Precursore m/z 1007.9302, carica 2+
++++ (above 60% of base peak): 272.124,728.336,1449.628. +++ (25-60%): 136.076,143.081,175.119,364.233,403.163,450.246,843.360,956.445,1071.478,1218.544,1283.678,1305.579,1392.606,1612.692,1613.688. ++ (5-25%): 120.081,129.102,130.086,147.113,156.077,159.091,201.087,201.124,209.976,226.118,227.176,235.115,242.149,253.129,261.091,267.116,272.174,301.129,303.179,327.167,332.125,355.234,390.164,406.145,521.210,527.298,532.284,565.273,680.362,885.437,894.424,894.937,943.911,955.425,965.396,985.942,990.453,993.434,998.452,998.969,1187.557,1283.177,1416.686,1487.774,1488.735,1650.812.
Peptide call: AAEMYGSSFDLDYDFQR, 0.99
Molecular formula: C89H123N21O31S; Precursor error: +2.2 ppm; Explained intensity: 59%; Bond coverage: 15 of 16; Organism: Homo sapiens; Specificity: one end was not made by the enzyme; Order taken from the database: none
Labelled peaks: F immonium = 120.081, Y immonium = 136.076, b2 = 143.081, y1 = 175.119, int. AE = 201.087, int. EM = 261.091, b3 = 272.124, y2 = 303.179, int. AEM = 332.125, b4 = 403.163, y3 = 450.246, y4 = 565.273, y5 = 728.336, y6 = 843.360, y7 = 956.445, y8 = 1071.478, y9 = 1218.544, y10 = 1305.579, y11 = 1392.606, y12 = 1449.628, y13 = 1612.692, y13 M+1 = 1613.688

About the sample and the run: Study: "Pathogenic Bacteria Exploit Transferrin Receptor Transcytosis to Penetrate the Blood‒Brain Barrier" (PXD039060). The sample was obtained from Homo sapiens. Sample conditions: strain: HBMEC (human brain microvascular endothelial cells). Proteolysis was carried out with trypsin. These are HCD spectra acquired on Q Exactive HF.